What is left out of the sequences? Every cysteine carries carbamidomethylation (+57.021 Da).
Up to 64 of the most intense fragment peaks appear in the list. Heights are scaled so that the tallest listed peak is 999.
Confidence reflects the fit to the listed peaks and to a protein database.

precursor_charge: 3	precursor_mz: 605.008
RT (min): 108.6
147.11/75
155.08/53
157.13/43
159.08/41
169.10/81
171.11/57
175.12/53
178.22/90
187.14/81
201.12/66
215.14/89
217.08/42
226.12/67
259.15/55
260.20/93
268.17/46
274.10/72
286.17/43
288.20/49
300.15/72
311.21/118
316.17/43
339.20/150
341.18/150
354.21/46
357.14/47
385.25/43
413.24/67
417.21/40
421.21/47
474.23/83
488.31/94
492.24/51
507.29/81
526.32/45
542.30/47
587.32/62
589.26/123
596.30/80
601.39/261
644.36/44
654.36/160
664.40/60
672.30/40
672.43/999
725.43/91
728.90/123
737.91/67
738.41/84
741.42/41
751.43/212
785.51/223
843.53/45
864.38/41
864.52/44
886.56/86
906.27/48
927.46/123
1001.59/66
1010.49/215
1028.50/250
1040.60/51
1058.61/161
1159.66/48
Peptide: IGPAPAFTGDTIALN(+0.98)IIK (prob. 98%)
Mods: deamidation on N15 | Molecular formula: C84H137N19O25 | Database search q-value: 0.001 | Protein: Fibulin-2 (FBLN2, P98095) | Taxon: Homo sapiens
Marked peaks: y1 147.11, y2 260.20, y3^2+ 187.14, y4 488.31, y5 601.39, y6 672.43, y7 785.51, y8 886.56, y9 1001.59, y10 1058.61, y11 1159.66, y14^2+ 737.91, b2 171.11, b3 268.17, b4 339.20, b6 507.29, b7 654.36, b10 927.46, b11 1028.50, y10-H2O 1040.60, y14-H2O^2+ 728.90, b11-H2O 1010.49, a4 311.21, GP internal 155.08, TG internal 159.08, PA internal 169.10, TI internal 215.14, DT internal 217.08, GPA internal 226.12, TGD internal 274.10, TIA internal 286.17, ALN(+0.98) internal 300.15, PAF internal 316.17, IALN(+0.98) internal 413.24, PAFT internal 417.21, PAFTG internal 474.23, PAFTGD internal 589.26, y14^2+ M+1 738.41

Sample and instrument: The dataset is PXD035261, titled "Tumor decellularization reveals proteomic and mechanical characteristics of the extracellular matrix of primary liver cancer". The sample analysed here came from Homo sapiens. Cleaved with trypsin. Fragmentation was carried out by HCD, with Orbitrap Fusion Lumos as the instrument.